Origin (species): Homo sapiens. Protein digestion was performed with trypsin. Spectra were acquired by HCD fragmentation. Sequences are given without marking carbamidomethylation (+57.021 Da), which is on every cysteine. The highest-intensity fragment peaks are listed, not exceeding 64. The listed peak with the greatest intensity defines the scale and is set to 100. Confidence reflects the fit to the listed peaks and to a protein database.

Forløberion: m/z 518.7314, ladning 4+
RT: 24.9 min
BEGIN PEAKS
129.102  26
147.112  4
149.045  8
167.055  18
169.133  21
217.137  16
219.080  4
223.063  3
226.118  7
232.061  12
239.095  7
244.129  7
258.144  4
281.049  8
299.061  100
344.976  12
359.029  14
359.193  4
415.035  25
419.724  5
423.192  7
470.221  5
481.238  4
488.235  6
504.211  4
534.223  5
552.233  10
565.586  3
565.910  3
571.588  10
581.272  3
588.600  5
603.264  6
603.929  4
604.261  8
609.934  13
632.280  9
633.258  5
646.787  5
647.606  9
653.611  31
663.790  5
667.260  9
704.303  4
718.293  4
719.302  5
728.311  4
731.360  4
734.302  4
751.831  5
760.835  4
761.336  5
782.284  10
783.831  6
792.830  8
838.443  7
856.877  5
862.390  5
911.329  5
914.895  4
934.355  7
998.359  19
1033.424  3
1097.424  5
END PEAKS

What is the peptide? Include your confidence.
IMDKEETKVSEDDEM(+15.99)EK
Certainty: very strong
Other candidates: none

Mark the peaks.
- y1-H2O, 129.102
- y1, 147.112
- a2, 217.137
- y2-H2O, 258.144
- y3-CH4SO, 359.193
- y3, 423.192
- y4-CH4SO, 488.235
- internal MDKE, 504.211
- y4-H2O, 534.223
- y4, 552.233
- y14³⁺, 571.588
- y5-CH4SO, 603.264
- y10-H2O²⁺, 604.261
- y15³⁺, 609.934
- y16³⁺, 653.611
- y11²⁺, 663.790
- y5, 667.260
- y12-H2O²⁺, 719.302
- y12²⁺, 728.311
- b13-H2O²⁺, 751.831
- b13²⁺, 760.835
- b13²⁺ iso1, 761.336
- y6, 782.284
- y13-H2O²⁺, 783.831
- y13²⁺, 792.830
- y14²⁺, 856.877
- y7, 911.329
- y8-CH4SO, 934.355
- y8, 998.359
- y9-CH4SO, 1033.424
- y9, 1097.424

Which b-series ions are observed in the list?
b13.